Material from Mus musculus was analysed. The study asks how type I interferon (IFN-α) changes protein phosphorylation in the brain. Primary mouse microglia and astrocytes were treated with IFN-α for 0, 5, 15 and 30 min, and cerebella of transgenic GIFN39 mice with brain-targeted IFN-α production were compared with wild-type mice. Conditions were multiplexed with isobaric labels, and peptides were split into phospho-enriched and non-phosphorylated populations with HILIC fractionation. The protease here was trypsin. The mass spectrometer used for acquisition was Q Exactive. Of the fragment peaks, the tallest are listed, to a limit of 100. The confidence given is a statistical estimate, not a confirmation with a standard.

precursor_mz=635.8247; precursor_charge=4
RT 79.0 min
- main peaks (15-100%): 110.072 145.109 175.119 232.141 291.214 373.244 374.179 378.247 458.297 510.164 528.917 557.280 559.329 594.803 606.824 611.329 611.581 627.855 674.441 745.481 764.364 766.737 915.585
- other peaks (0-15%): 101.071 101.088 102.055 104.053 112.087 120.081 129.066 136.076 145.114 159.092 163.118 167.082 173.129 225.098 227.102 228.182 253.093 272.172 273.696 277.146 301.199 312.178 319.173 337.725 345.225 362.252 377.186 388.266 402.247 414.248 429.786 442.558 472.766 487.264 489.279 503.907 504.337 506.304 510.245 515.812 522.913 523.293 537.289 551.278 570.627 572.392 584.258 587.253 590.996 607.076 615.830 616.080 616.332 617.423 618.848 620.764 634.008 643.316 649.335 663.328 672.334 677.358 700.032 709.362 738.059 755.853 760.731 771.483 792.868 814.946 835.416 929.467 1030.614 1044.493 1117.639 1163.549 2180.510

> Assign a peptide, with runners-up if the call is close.
[iTRAQ4plex]-SLS[Phospho]EEK[iTRAQ4plex]EDHSDGLAGLK[iTRAQ4plex]GR [0.95]

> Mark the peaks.
175.119 y1 +R, 504.337 y3 +K[iTRAQ4plex]G, 617.423 y4 +L, 674.441 y5 +G, 337.725 y5^2, 745.481 y6 +A, 373.244 y6^2, 429.786 y7^2 +L, 915.585 y8 +G, 458.297 y8^2, 1030.614 y9 +D, 515.812 y9^2, 1117.639 y10 +S, 559.329 y10^2, 627.855 y11^2 +H, 590.996 y14^3 +K[iTRAQ4plex]ED, 634.008 y15^3 +E, 232.141 b1 +[iTRAQ4plex]-S, 345.225 b2 +L, 618.848 y11-H2O^2, 414.248 b3-H3PO4, 672.334 b5-H3PO4, 472.766 b6-H3PO4^2, 537.289 b7-H3PO4^2, 594.803 b8-H3PO4^2, 663.328 b9-H3PO4^2, 764.364 b11-H3PO4^2, 792.868 b12-H3PO4^2, 611.329 parent-H3PO4^4, 101.071 int AG-CO, 129.066 int AG, 225.098 int HS, 253.093 int DH, 402.247 int EK[iTRAQ4plex], 102.055 imm E, 110.072 imm H, 112.087 imm R-NH3, 145.109 tag ion, 611.581 parent-H3PO4^4+i

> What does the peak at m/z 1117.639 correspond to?
The ion y10 gives the peak at m/z 1117.639; it corresponds to the last 10 residues (SDGLAGLKGR), charge 1+.